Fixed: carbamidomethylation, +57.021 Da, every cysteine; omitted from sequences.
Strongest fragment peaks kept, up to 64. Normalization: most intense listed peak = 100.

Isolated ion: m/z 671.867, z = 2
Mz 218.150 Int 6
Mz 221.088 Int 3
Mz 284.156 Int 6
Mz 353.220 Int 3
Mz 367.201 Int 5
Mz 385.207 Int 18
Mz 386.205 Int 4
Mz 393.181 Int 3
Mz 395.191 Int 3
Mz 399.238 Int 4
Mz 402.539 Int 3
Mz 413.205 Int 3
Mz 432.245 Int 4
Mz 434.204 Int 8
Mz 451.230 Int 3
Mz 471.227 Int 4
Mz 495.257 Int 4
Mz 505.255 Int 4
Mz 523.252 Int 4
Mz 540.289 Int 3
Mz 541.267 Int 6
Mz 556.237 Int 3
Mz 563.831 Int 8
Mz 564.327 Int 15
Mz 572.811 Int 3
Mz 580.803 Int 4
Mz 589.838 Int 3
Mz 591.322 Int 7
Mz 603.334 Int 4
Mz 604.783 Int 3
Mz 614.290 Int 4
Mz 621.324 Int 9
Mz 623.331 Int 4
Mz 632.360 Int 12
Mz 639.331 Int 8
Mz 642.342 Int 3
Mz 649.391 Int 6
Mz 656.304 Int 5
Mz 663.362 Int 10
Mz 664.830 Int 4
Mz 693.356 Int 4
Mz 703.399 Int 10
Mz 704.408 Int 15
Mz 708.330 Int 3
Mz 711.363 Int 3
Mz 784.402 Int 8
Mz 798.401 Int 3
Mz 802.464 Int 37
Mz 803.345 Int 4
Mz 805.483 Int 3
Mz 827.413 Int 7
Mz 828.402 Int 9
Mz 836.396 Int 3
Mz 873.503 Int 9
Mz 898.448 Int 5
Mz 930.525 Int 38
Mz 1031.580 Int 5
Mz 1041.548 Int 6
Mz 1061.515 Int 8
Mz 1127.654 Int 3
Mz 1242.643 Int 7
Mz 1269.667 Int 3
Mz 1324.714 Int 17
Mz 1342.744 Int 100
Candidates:
1) TN[Ammonia-loss]LTGAVASIDVAK: moderate, 70%
Observed mass: 1341.719 Da
Assigned peaks:
- 218.15: y2+
- 284.16: a3+
- 385.21: a4+
- 395.19: b4-H2O+
- 413.21: b4+
- 432.25: y4+
- 523.25: b6-H2O+
- 541.27: b6+
- 563.83: y12-H2O++
- 564.33: y12-NH3++
- 632.36: y6+
- 693.36: b8-H2O+
- 703.40: y7+
- 711.36: b8+
- 798.40: b9+
- 802.46: y8+
- 873.50: y9+
- 930.53: y10+
- 1031.58: y11+

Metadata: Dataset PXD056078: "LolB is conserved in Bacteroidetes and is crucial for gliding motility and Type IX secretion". Sample: Flavobacterium johnsoniae. Digest: trypsin. Instrument | timsTOF Pro.